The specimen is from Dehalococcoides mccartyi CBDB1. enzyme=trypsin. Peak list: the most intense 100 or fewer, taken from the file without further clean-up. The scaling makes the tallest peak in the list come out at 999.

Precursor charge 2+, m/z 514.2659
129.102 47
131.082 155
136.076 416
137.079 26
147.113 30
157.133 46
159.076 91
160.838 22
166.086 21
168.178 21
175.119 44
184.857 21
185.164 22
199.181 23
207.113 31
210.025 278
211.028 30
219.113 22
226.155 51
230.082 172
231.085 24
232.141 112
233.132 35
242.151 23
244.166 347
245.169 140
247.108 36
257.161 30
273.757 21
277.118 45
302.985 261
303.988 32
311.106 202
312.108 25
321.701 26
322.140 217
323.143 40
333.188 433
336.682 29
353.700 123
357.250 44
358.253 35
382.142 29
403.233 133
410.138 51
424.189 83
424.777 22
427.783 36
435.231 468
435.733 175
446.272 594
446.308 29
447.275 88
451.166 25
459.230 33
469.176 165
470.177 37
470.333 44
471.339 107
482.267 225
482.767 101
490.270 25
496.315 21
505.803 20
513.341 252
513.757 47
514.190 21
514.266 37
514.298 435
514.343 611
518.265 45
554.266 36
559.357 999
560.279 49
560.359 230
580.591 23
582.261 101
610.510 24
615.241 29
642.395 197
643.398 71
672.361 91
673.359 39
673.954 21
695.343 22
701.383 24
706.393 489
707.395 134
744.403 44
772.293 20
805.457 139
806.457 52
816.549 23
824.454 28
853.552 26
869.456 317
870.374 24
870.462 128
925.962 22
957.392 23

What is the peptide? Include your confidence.
#1 SAYM[+15.9949]LITGR (confidence 99%)

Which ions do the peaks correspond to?
y1 175.12
y2 232.14
y3 333.19
y4 446.27
y5 559.36
y6 706.39
y6++ 353.70
y7 869.46
y7++ 435.23
b2 159.08
b3 322.14
b4 469.18
b5 582.26
b6 695.34
y6-CH4SO 642.40
y6-CH4SO++ 321.70
y7-CH4SO 805.46
y7-CH4SO++ 403.23
b4-H2O 451.17
b5-CH4SO 518.27
a2 131.08
a5 554.27
p-CH4SO++ 482.27
p++ 514.27
int YM[+15.9949] 311.11
int AYM[+15.9949] 382.14
int YM[+15.9949]L 424.19
imm Y 136.08
imm Y 13C 137.08
int YM[+15.9949] 13C 312.11
b3 13C 323.14
y7++ 13C 435.73
y4 13C 447.28
b4 13C 470.18
p-CH4SO++ 13C 482.77
y5 13C 560.36
y6-CH4SO 13C 643.40
y6 13C 707.40
y7-CH4SO 13C 806.46
y7 13C 870.46

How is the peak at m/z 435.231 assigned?
The ion at m/z 435.231 is y7++, corresponding to the last 7 residues (YMLITGR), charge 2+.

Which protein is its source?
[Fe] hydrogenase, large subunit HymC (hymC, A0A916NU51), residues 430 to 438.

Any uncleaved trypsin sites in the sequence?
Missed cleavages: none.